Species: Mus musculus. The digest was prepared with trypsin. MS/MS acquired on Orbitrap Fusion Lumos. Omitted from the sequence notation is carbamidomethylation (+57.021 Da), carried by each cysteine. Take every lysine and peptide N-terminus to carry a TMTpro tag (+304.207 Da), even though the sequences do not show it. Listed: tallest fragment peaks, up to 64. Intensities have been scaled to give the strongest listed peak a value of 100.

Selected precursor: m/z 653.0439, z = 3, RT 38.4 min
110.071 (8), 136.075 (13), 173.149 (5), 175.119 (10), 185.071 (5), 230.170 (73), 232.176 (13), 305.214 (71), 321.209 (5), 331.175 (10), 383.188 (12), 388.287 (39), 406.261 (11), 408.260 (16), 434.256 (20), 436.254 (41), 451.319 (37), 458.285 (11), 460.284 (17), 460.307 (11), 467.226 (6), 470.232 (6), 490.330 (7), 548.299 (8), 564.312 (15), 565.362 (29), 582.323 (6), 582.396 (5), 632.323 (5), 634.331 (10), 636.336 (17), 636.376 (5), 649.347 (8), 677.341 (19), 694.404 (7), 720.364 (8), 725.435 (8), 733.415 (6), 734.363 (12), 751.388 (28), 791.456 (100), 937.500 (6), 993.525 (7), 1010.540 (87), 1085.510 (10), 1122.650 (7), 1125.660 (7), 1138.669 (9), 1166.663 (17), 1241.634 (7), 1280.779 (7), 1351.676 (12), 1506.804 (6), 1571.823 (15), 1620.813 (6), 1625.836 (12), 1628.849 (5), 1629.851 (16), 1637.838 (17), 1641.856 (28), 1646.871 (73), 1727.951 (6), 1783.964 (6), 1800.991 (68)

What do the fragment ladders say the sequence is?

The precursor, m/z 653.0439 with charge state 3+, has neutral mass 1956.110 Da.

y series read C-terminus first; origin at water plus a proton (19.018):
y1 451.319: +432.301 = K(+304.21)
y2 565.362: +114.043 = N
y3 694.404: +129.042 = E
y4 791.456: +97.052 = P
y6 1280.779: +489.323 = perhaps G + K(+304.21) (order unknown)
Last y -> MH+ (whole peptide): 676.34 = an unresolved gap

Take a proton (1.007) as the start and read the b series from the N-terminus:
b1 434.256: +433.249 = E with the terminal +304.21
b2 548.299: +114.043 = N
b3 677.341: +129.042 = E
b4 734.363: +57.022 = G
b5 1166.663: +432.300 = K(+304.21)
b 1506.804: +340.141 = an unresolved gap
Final b -> MH+ less water: 432.30 = K(+304.21)

Record: peptide ENEGKPENK, matched; mass 1956.110 Da, calculated.

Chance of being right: 0.99
Annotation: 451.319 [y1+ +K], 565.362 [y2+ +N], 694.404 [y3+ +E], 791.456 [y4+ +P], 1280.779 [y6+ +GK], 434.256 [b1+ +E], 548.299 [b2+ +N], 677.341 [b3+ +E], 734.363 [b4+ +G], 1166.663 [b5+ +K], 1506.804 [b8+ +PEN], 406.261 [a1+], 649.347 [a3+], 1138.669 [a5+], 733.415 [int(NEGK)], 305.214 [whole tag]